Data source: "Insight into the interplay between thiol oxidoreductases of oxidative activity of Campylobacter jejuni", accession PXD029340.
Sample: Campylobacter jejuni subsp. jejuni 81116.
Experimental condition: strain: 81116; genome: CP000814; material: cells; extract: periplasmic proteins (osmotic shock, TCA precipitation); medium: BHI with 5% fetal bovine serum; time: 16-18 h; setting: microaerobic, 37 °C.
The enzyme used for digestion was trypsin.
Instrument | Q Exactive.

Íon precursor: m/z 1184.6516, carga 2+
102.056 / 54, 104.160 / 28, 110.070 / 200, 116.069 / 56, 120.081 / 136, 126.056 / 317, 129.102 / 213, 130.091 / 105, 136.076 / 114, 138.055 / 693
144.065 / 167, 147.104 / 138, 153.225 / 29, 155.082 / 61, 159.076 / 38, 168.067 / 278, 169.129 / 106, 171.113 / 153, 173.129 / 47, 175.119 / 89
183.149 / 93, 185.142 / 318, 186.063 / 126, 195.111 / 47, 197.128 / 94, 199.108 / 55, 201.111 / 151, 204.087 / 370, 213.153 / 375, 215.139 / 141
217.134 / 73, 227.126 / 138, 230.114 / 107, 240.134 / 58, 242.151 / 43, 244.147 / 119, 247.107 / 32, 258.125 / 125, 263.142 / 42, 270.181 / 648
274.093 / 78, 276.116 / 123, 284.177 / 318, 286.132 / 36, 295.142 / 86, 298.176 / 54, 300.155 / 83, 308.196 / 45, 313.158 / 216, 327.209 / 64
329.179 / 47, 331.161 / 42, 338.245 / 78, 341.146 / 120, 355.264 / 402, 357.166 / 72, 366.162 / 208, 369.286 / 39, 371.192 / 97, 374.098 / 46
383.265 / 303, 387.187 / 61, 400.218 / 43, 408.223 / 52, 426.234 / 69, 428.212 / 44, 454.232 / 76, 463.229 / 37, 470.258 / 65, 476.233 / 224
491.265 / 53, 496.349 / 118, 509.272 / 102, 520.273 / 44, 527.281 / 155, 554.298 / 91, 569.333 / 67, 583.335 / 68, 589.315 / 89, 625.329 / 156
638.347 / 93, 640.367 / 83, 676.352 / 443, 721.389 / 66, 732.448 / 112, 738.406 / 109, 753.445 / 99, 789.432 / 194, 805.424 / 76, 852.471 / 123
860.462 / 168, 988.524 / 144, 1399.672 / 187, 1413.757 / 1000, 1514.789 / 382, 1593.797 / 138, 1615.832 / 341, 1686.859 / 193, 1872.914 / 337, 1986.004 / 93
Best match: VLGIIGEATTPNTIQAISIAEEK
Confidence: almost certain
Mods: none
Theoretical neutral mass: 2367.2897 Da
Mass error: -0.4 ppm
Share of listed intensity explained: 38%
Peak annotations: 476.233 = y4, 589.315 = y5, 676.352 = y6, 789.432 = y7, 860.462 = y8, 988.524 = y9, 1413.757 = y13, 1514.789 = y14, 1615.832 = y15, 1686.859 = y16, 1872.914 = y18, 1986.004 = y19, 270.181 = b3, 383.265 = b4, 496.349 = b5, 753.445 = b8, 129.102 = y1-H2O, 387.187 = y3-H2O, 300.155 = IGE internal, 329.179 = NTI internal, 371.192 = IGEA internal, 400.218 = QAIS internal, 426.234 = PNTI internal, 625.329 = PNTIQA internal, 102.056 = immonium E